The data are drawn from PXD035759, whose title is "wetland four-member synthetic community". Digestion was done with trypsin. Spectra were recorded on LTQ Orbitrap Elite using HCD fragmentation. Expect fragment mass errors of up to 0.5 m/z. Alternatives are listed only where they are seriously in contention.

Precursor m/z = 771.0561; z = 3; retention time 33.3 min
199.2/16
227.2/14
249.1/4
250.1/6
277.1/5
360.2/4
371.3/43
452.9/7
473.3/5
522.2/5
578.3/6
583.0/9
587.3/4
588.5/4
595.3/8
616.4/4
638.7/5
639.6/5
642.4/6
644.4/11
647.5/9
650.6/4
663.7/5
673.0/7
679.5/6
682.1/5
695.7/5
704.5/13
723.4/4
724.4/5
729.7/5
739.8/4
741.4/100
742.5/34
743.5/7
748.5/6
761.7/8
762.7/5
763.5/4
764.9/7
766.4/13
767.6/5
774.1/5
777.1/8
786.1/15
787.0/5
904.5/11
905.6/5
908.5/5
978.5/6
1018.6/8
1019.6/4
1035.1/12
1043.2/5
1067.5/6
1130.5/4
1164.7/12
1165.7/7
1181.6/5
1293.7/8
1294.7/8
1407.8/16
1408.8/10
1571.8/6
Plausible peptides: {"LILTHTSPDGEENYPGNLNVK": 0.99}
Modified residues: none | Chemical formula: C101H159N27O35 | Calculated mass: 2310.1492 Da | Precursor error: -1.2 ppm | Cleavages seen: 13 of 20 | Neutral mass: 2310.146 Da | Residues whose order the peaks leave open: L3-H5, P8-D9, G10-E11, N19-K21
Labelled peaks: a2 199.2, b2 227.2, y3 360.2, y7++ 371.3, y8++ 452.9, y4 473.3, b5 578.3, b11++ 583.0, y5 587.3, y6 644.4, b12++ 647.5, b6 679.5, b13++ 704.5, y7-H2O 723.4, y7-NH3 724.4, y7 741.4, y7 isotope 742.5, b7-H2O 748.5, b7 766.4, b7 isotope 767.6, b14-H2O++ 777.1, b14++ 786.1, y8 904.5, y8 isotope 905.6, b9 978.5, y9 1018.6, y9 isotope 1019.6, y19++ 1043.2, b11 1164.7, b11 isotope 1165.7, b12 1293.7, b13 1407.8, b13 isotope 1408.8